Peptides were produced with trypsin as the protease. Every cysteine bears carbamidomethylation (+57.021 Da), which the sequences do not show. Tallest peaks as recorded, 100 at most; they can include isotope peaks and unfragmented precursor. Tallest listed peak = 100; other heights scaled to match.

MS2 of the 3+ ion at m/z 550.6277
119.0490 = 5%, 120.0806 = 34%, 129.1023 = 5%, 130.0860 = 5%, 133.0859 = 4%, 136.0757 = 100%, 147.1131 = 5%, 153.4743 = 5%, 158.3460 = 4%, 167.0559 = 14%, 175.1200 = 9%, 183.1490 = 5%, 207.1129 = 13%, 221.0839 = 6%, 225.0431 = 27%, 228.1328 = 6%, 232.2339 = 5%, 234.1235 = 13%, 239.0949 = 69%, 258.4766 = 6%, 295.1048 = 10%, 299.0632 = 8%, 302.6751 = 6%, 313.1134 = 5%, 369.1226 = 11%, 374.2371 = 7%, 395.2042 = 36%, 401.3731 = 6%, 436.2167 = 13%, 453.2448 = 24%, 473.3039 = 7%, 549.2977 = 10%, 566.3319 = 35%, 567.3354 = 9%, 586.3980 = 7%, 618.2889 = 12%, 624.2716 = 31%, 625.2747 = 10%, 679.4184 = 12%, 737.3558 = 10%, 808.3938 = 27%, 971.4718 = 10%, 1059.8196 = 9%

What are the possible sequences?
#1 PLGANILYAINDYGR: confident, 99%

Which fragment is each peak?
136.08 = immonium Y; 175.12 = y1; 183.15 = a2; 228.13 = int. NI; 395.20 = y3; 436.22 = b5-NH3; 453.24 = b5; 566.33 = b6; 567.34 = b6+i; 624.27 = y5; 625.27 = y5+i; 679.42 = b7; 737.36 = y6; 808.39 = y7; 971.47 = y8

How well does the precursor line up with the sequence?
The theoretical m/z is 550.6264, which gives an error of +2.4 ppm.

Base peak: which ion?
m/z 136.0757 represents immonium Y, namely the immonium ion of tyrosine.

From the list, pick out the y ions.
y1, y3, y5, y6, y7 and y8.

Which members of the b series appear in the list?
b5, b6 and b7.